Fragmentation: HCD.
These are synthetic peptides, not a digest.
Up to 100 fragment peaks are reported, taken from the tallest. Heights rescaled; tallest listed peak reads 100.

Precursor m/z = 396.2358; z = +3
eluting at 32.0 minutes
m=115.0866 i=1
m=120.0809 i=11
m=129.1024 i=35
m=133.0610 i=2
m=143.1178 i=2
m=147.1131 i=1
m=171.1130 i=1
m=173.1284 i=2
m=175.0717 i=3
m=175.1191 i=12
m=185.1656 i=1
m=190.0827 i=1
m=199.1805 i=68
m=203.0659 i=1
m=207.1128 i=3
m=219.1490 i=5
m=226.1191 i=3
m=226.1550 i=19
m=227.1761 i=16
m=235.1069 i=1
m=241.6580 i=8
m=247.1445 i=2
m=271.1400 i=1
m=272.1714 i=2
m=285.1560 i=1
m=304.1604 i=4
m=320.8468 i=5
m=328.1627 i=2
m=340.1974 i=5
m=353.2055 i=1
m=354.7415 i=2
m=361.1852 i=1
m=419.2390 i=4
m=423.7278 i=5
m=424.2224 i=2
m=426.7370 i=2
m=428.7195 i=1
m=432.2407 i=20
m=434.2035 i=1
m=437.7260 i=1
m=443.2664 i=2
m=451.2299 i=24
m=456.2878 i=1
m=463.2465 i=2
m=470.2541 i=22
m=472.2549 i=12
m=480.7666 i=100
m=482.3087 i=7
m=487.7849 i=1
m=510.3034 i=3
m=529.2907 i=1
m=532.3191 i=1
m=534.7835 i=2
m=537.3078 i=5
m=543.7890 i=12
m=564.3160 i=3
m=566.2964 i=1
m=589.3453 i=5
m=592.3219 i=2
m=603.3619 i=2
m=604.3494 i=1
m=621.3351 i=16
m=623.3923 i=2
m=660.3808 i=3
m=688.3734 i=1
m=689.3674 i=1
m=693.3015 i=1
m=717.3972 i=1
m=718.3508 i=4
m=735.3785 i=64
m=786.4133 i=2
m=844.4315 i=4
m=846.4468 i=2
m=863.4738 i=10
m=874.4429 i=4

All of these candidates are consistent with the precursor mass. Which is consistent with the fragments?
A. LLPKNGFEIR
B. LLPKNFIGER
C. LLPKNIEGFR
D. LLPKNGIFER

The answer is D. Matches among the b and y ions: 10 for A, 10 for B, 8 for C and 13 for D.

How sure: very high, 99%
Matched peaks:
mz,ion
120.08,immonium F
143.12,internal GI-CO
171.11,internal GI
175.12,y1+
199.18,a2+
226.12,y3++
226.16,internal PK
227.18,b2+
285.16,internal NGI
304.16,y2+
320.85,y8+++
340.20,internal PKN
423.73,y7-NH3++
432.24,y7++
434.20,y3-NH3+
451.23,y3+
472.25,y8-NH3++
480.77,y8++
510.30,internal PKNGI
537.31,y9++
564.32,y4+
621.34,y5+
623.39,b6+
718.35,y6-NH3+
735.38,y6+
846.45,y7-NH3+
863.47,y7+